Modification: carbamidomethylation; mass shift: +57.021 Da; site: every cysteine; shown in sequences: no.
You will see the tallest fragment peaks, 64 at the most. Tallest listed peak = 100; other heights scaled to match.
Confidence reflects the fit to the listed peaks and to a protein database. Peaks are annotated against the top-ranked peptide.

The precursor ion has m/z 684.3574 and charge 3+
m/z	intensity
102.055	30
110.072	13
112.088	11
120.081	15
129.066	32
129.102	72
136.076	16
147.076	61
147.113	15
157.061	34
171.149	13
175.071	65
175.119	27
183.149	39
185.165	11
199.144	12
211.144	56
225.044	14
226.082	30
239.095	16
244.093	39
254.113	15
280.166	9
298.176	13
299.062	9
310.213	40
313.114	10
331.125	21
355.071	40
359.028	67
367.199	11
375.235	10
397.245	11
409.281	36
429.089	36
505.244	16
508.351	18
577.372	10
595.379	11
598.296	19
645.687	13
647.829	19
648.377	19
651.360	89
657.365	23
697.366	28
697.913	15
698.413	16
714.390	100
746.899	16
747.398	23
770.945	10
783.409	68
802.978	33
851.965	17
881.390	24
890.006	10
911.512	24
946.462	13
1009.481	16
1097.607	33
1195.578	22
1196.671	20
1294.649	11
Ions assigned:
ion	m/z
R-NH3 immonium	112.09
a2	147.08
b2-H2O	157.06
internal VV-CO	171.15
b2	175.07
y1	175.12
internal PL-CO	183.15
internal VV	199.14
internal PL	211.14
b3-H2O	244.09
internal SPL-H2O	280.17
internal SPL	298.18
internal PLV	310.21
b4-H2O	331.13
y3	375.24
internal SPLV	397.25
internal PLVV	409.28
y8^2	505.24
internal PLVVV	508.35
internal PLVVVS	595.38
y10^2	598.30
y11^2	647.83
y12-H3PO4^2	648.38
y12^2	697.37
y13-H3PO4^2	697.91
y13-H3PO4^2+i	698.41
y6	714.39
y13^2	746.90
y13^2+i	747.40
y7-H3PO4	783.41
y15-H3PO4^2	802.98
y15^2	851.97
y7	881.39
y8-H3PO4	911.51
y8	1009.48
y10-H3PO4	1097.61
y10	1195.58
y11-H3PO4	1196.67
y11	1294.65
Candidate: SSSSPLVVVSVKS[Phospho]PNQSLR (0.99)
Monoisotopic mass: 2050.0460 Da | Error: +2.1 ppm | Share of listed intensity explained: 63% | Precursor neutral mass: 2050.050 Da

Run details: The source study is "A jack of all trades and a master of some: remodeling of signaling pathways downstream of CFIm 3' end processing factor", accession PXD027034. The origin of the sample is Homo sapiens. Sample details: material: cultured cells (cell line). Note that the instrument was Q Exactive HF.